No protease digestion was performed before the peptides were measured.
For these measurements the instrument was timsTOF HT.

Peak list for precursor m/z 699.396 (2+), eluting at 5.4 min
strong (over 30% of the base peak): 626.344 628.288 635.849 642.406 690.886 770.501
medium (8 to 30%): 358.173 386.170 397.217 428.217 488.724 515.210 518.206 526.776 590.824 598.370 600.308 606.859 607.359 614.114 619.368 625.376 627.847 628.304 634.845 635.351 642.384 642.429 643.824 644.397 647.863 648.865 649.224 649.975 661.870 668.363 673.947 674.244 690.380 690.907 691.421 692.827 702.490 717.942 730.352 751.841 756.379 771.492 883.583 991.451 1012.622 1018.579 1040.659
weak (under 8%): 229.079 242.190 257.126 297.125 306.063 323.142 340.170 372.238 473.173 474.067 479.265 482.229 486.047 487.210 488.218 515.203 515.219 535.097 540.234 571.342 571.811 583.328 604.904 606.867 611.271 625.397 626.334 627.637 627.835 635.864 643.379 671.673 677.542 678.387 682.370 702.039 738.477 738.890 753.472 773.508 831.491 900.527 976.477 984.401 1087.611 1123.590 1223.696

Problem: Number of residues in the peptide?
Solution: Number of residues: 12.

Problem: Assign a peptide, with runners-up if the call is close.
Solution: NAAEELKPRNKK 99%

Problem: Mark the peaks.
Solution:
257.126: b_3
358.173: a_4
386.170: b_4
515.210: b_5
571.342: y_9²⁺
606.859: y_10²⁺
607.359: y_10²⁺ iso1
611.271: b_6-NH3
625.376: y_5-NH3
626.344: b_11²⁺
628.288: b_6
642.384: y_11²⁺
642.406: y_5
690.380: prec-H2O²⁺
690.886: prec-NH3²⁺
753.472: y_6-NH3
756.379: b_7
770.501: y_6
883.583: y_7
1012.622: y_8
1123.590: b_10

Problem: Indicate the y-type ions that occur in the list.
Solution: y5, y6, y7, y8, y9, y10 and y11.

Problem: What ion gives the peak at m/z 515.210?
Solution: m/z 515.210, ion b_5, the first 5 residues (NAAEE), charge 1+.

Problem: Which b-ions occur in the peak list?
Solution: b3, b4, b5, b6, b7, b10 and b11.

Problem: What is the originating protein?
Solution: mRNA export factor (Rae1, Q8C570), residues 357 to 368.